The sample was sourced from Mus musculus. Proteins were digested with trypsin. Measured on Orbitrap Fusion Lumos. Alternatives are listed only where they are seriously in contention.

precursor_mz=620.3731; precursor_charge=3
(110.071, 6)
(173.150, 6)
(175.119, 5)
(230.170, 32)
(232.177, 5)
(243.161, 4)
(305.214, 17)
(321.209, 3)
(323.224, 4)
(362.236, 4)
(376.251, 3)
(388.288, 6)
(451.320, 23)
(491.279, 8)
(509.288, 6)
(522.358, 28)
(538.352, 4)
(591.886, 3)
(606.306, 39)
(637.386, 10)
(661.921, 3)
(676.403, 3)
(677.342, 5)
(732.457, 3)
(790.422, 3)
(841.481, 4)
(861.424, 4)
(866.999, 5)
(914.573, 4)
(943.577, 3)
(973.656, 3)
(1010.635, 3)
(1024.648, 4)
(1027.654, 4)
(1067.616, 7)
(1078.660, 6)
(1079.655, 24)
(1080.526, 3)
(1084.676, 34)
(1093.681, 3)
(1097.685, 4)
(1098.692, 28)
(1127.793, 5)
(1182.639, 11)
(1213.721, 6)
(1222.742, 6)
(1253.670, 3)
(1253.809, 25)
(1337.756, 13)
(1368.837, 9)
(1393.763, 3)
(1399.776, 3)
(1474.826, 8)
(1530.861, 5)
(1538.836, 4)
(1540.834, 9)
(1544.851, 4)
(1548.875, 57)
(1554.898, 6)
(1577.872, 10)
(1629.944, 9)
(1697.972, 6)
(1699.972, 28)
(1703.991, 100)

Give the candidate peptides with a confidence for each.
[TMTpro]-GEN[Deamidated]ALK[TMTpro]DAK[TMTpro]
Conf.: almost certain, 99%
Competing matches: none close

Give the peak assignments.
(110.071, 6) ?
(173.150, 6) ?
(175.119, 5) ?
(230.170, 32) ?
(232.177, 5) ?
(243.161, 4) ?
(305.214, 17) tag ion
(321.209, 3) ?
(323.224, 4) ?
(362.236, 4) b1
(376.251, 3) ?
(388.288, 6) ?
(451.320, 23) y1
(491.279, 8) b2
(509.288, 6) ?
(522.358, 28) y2
(538.352, 4) ?
(591.886, 3) y5(2+)
(606.306, 39) b3
(637.386, 10) y3
(661.921, 3) ?
(676.403, 3) y7-NH3(2+)
(677.342, 5) b4
(732.457, 3) N[Deamidated]ALK[TMTpro] internal
(790.422, 3) b5
(841.481, 4) ?
(861.424, 4) ?
(866.999, 5) ?
(914.573, 4) ?
(943.577, 3) ?
(973.656, 3) ?
(1010.635, 3) ?
(1024.648, 4) ?
(1027.654, 4) ?
(1067.616, 7) ?
(1078.660, 6) ?
(1079.655, 24) ?
(1080.526, 3) ?
(1084.676, 34) ?
(1093.681, 3) ?
(1097.685, 4) ?
(1098.692, 28) ?
(1127.793, 5) ?
(1182.639, 11) ?
(1213.721, 6) ?
(1222.742, 6) ?
(1253.670, 3) ?
(1253.809, 25) y6
(1337.756, 13) b7
(1368.837, 9) y7
(1393.763, 3) ?
(1399.776, 3) ?
(1474.826, 8) ?
(1530.861, 5) ?
(1538.836, 4) ?
(1540.834, 9) ?
(1544.851, 4) ?
(1548.875, 57) ?
(1554.898, 6) ?
(1577.872, 10) ?
(1629.944, 9) ?
(1697.972, 6) ?
(1699.972, 28) ?
(1703.991, 100) ?

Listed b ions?
b1, b2, b3, b4, b5 and b7.